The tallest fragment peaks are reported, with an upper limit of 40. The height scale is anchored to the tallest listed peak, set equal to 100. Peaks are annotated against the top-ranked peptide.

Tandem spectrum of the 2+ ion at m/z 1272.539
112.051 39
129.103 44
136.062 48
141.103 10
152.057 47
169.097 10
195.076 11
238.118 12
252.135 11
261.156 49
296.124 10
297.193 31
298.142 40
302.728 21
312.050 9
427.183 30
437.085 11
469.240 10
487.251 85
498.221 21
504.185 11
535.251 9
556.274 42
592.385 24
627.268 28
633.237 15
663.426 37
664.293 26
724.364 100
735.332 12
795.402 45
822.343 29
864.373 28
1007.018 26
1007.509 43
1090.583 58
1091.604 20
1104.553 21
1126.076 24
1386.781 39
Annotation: y7-H3PO4 (724.364), y4 (487.251), y11-H3PO4 (1090.583), y2 (261.156), y8-H3PO4 (795.402), y1-H2O (129.103), y19 2+ (1007.509), y5-H3PO4 (556.274), int PAE (298.142), y14-H3PO4 (1386.781), int PAK (297.193), int PAEE (427.183), y7 (822.343), int PAEEAE (627.268), y20-H3PO4 2+ (1007.018), int PAKPVV (592.385), int PAEEA (498.221), y11-H3PO4 13C (1091.604), b6-H3PO4 (633.237), b5-H3PO4 (504.185), int PA (169.097), int PA-CO (141.103), y4-H2O (469.240)
Interpretation: T(ph)AT(ph)PAEEAEPAKPVVAPAS(ph)PENK
Assignment confidence: 99%
Monoisotopic mass: 2543.0635 Da
Intensity explained: 68%
Bond coverage: 4 of 22
Residues the ladder does not order: T1-P4, A5-A16, P17-S19, P20-E21, N22-K23

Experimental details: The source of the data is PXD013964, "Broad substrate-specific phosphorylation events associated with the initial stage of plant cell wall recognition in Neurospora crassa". The sample is from Neurospora crassa. The sample: strain: FGSC 2489; genotype: wild type; medium: Vogel's salts, pre-grown on 2% sucrose; treatment: cellobiose; dose: 0.5%; time: 2 minute; extract: IMAC phosphopeptide enrichment. MS/MS acquired on Q Exactive.